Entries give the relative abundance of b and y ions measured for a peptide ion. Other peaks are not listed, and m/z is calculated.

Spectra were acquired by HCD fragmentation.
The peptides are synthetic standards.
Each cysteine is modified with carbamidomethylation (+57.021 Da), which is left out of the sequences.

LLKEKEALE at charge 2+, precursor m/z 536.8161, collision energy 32
148.060(38) y1
227.175(22) b2
261.145(21) y2
355.270(3) b3
371.229(5) b6^2
406.747(12) b7^2
423.732(55) y7^2
463.289(9) b8^2
480.274(36) y8^2
484.313(6) b4
589.319(15) y5
612.408(2) b5
718.362(38) y6
741.451(6) b6
812.488(41) b7
846.457(100) y7
925.572(13) b8
959.541(15) y8

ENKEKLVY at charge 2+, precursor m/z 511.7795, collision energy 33
182.081(100) y1
244.093(7) b2
281.150(35) y2
371.708(4) b6^2
372.188(3) b3
390.237(14) y6^2
394.234(1) y3
421.243(11) b7^2
447.258(13) y7^2
501.230(12) b4
522.329(8) y4
629.325(9) b5
651.371(13) y5
742.409(18) b6
779.466(15) y6
841.478(14) b7

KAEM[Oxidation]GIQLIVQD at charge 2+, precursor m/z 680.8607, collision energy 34
134.045(29) y1
200.139(8) b2
262.103(78) y2
323.665(9) b6^2
329.182(5) b3
361.172(28) y3
387.694(31) b7^2
444.236(24) b8^2
476.217(4) b4
533.239(8) b5
646.323(35) b6
774.381(73) b7
887.466(100) b8
1000.550(56) b9
1099.618(21) b10
1232.619(4) y11

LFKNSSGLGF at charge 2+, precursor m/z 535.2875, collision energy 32
166.086(100) y1
223.108(82) y2
261.160(1) b2
336.192(3) y3
389.255(4) b3
393.213(1) y4
503.298(3) b4
590.330(2) b5
677.362(3) b6
734.383(33) b7
847.467(30) b8
904.489(17) b9

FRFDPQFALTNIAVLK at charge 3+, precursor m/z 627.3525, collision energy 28
147.113(11) y1
260.197(17) y2
283.640(3) b4^2
304.177(2) b2
332.166(8) b5^2
359.265(12) y3
379.742(6) y7^2
396.195(46) b6^2
430.302(19) y4
436.284(7) y8^2
469.730(67) b7^2
505.248(75) b8^2
543.386(10) y5
545.337(6) y10^2
561.790(9) b9^2
566.272(50) b4
612.314(6) b10^2
657.429(38) y6
657.893(6) y12^2
663.325(7) b5
669.336(3) b11^2
725.878(7) b12^2
758.477(100) y7
761.396(4) b13^2
791.383(97) b6
810.930(3) b14^2
871.561(79) y8
938.452(25) b7
942.598(50) y9
1009.489(40) b8
1089.667(28) y10
1122.573(6) b9

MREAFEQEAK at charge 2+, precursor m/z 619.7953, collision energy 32
147.113(55) y1
218.150(79) y2
288.149(10) b2
347.193(14) y3
382.673(14) b6^2
417.191(7) b3
446.703(14) b7^2
475.251(10) y4
488.229(10) b4
511.224(14) b8^2
604.294(7) y5
635.297(31) b5
751.362(3) y6
764.340(66) b6
822.399(7) y7
892.398(48) b7
951.442(10) y8
1021.441(100) b8
1092.478(41) b9

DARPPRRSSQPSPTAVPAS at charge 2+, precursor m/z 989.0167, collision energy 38
177.087(2) y2
187.071(4) b2
274.140(47) y3
343.172(63) b3
373.208(5) y4
512.276(2) b9^2
576.305(5) b10^2
668.347(2) b12^2
693.379(6) b6
729.378(2) y8
767.398(5) b14^2
802.916(21) b15^2
817.934(28) y16^2
826.430(3) y9
849.480(4) b7
852.450(12) b16^2
895.985(7) y17^2
900.977(8) b17^2
931.503(100) y18^2
936.512(20) b8
1284.654(6) y13